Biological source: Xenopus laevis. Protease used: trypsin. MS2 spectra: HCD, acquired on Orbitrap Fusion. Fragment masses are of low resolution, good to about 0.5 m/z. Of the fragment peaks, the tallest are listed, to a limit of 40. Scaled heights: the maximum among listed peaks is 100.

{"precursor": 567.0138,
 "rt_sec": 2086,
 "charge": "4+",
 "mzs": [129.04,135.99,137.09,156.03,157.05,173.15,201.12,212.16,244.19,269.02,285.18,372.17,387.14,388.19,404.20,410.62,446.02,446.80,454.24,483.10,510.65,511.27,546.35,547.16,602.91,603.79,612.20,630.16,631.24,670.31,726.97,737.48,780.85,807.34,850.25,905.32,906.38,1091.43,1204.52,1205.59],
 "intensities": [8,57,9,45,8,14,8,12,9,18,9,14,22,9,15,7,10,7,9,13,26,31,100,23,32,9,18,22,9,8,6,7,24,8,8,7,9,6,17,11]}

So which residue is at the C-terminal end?
Histidine (H).

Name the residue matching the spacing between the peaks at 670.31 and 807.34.
Peak-to-peak difference 137.03; matches histidine (H), residue mass 137.06.

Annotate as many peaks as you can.
156.03 -> y1+ +H, 285.18 -> y2+ +E, 372.17 -> y3+ +S, 630.16 -> y5+ +EE, 850.25 -> y7+ +GY, 726.97 -> y19+++, 201.12 -> b2+ +SL, 670.31 -> b6+, 807.34 -> b7+ +H, 404.20 -> b7++, 906.38 -> b8+ +V, 510.65 -> b9++ +N, 1091.43 -> b10+ +A, 546.35 -> b10++, 1204.52 -> b11+ +L, 602.91 -> b11++, 612.20 -> y5-H2O+, 173.15 -> a2+, 483.10 -> y4-H2O+ or y8++, 135.99 -> Imm-Y, 631.24 -> y5+ iso1, 1205.59 -> b11+ iso1

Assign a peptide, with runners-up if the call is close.
SLFHNAHVNALPNGYEESEH, very strong